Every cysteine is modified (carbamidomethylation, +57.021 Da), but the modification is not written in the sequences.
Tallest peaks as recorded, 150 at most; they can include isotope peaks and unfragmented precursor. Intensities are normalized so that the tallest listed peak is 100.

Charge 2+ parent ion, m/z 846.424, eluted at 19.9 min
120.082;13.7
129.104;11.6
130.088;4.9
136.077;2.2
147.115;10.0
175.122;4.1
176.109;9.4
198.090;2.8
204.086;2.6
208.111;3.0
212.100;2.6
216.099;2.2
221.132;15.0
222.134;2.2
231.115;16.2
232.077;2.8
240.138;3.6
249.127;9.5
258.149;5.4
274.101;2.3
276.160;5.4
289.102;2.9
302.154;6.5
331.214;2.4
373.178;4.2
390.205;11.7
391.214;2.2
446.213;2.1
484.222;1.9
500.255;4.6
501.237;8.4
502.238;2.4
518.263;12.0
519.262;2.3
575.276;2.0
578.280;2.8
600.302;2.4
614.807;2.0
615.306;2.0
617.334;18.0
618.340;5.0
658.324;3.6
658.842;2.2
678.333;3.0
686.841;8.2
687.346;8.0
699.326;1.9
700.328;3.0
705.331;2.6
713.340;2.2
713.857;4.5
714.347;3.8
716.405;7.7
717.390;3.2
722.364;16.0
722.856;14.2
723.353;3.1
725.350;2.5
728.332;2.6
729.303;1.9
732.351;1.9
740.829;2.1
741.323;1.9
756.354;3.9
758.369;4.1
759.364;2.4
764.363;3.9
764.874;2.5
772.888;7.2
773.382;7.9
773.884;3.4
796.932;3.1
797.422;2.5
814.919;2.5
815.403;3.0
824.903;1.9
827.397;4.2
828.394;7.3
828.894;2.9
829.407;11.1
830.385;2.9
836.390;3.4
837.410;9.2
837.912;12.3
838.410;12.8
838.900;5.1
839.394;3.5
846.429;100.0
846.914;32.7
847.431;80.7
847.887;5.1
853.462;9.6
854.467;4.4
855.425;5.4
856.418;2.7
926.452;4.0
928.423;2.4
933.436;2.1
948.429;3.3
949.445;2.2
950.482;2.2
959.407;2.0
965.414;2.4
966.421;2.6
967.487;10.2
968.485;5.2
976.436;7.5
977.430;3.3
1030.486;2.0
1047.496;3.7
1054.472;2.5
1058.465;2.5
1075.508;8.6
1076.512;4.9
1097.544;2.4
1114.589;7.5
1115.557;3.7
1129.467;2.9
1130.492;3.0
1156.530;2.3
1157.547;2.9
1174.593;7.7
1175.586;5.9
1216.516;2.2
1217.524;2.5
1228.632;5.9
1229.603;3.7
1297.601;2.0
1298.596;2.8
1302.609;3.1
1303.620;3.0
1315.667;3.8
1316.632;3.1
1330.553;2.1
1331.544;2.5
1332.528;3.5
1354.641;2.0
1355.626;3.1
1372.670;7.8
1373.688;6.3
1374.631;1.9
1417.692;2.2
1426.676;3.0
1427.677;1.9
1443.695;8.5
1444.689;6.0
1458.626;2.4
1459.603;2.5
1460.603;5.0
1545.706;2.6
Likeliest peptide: FTAGSNFNHVVQNEK
Confidence: very high, 99%
Modified residues: none
Monoisotopic mass: 1690.8063 Da
Matched intensity: 47%
Cleavages seen: 14 of 14
Protein match: Protein-S-isoprenylcysteine O-methyltransferase (ICMT, O60725)
Species: Homo sapiens
Precursor neutral mass: 1690.833 Da
Cleavage: one end was not made by the enzyme
Residues whose order the peaks leave open: none
Peak identities:
- 147.12: y1
- 276.16: y2
- 390.21: y3
- 518.26: y4
- 617.33: y5
- 716.41: y6
- 853.46: y7
- 967.49: y8
- 1114.59: y9
- 1228.63: y10
- 614.81: y10(2+)
- 1315.67: y11
- 658.32: y11(2+)
- 1372.67: y12
- 686.84: y12(2+)
- 1443.70: y13
- 722.36: y13(2+)
- 772.89: y14(2+)
- 249.13: b2
- 976.44: b9
- 1075.51: b10
- 1174.59: b11
- 1302.61: b12
- 1545.71: b14
- 773.38: b14(2+)
- 129.10: y1-H2O
- 130.09: y1-NH3
- 258.15: y2-H2O
- 373.18: y3-NH3
- 500.26: y4-H2O
- 501.24: y4-NH3
- 600.30: y5-NH3
- 950.48: y8-NH3
- 1097.54: y9-NH3
- 1298.60: y11-NH3
- 1354.64: y12-H2O
- 1355.63: y12-NH3
- 678.33: y12-NH3(2+)
- 1426.68: y13-NH3
- 713.86: y13-NH3(2+)
- 231.12: b2-H2O
- 302.15: b3-H2O
- 446.21: b5-H2O
- 959.41: b9-NH3
- 1058.47: b10-NH3
- 1157.55: b11-NH3
- 700.33: b13-NH3(2+)
- 764.36: b14-H2O(2+)
- 221.13: a2
- 837.41: p-H2O(2+)
- 837.91: p-NH3(2+)
- 198.09: int. AGS-H2O
- 216.10: int. AGS
- 120.08: imm F
- 222.13: a2 isotope
- 502.24: y4-NH3 isotope
- 519.26: y4 isotope
- 615.31: y10(2+) isotope
- 618.34: y5 isotope
- 687.35: y12(2+) isotope
- 773.88: b14(2+) isotope
- 838.41: p-NH3(2+) isotope
- 854.47: y7 isotope
- 968.49: y8 isotope
- 1076.51: b10 isotope
- 1303.62: b12 isotope
- 1427.68: y13-NH3 isotope
- 1444.69: y13 isotope

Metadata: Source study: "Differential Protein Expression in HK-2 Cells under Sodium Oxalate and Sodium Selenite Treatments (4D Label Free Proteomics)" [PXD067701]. In terms of species, the sample is from Homo sapiens. Recorded for this sample: strain: HK-2; material: cells. Protein digestion was performed with trypsin. The mass spectrometer used was Q Exactive, with HCD as the fragmentation method.